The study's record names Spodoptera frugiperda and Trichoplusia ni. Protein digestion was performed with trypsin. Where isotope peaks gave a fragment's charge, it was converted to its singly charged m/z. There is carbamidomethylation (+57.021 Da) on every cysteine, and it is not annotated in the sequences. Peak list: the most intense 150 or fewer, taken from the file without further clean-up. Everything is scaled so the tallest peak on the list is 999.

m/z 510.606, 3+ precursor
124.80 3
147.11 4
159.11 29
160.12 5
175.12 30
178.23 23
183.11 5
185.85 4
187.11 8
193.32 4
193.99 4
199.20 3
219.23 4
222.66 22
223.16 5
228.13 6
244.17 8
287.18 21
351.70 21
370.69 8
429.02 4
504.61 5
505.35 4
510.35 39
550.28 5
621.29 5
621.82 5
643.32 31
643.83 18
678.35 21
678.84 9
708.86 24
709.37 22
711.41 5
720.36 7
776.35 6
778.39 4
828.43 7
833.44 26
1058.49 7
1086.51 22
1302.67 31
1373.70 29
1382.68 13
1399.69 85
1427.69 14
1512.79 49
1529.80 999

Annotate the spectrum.
175.12,y1
222.66,y3²⁺
223.16,y3²⁺ 13C
228.13,b2
287.18,y4²⁺
351.70,y5²⁺
504.61,parent-H2O³⁺
550.28,y8-NH3²⁺
643.32,y10-NH3²⁺
678.35,b11²⁺
708.86,y11²⁺
828.43,b7
1086.51,b9
1302.67,y10
1399.69,y11-NH3
1529.80,parent

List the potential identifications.
LNSVREEEELRR 99%

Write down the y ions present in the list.
y1, y3, y4, y5, y10 and y11.

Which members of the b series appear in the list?
b2, b7, b9 and b11.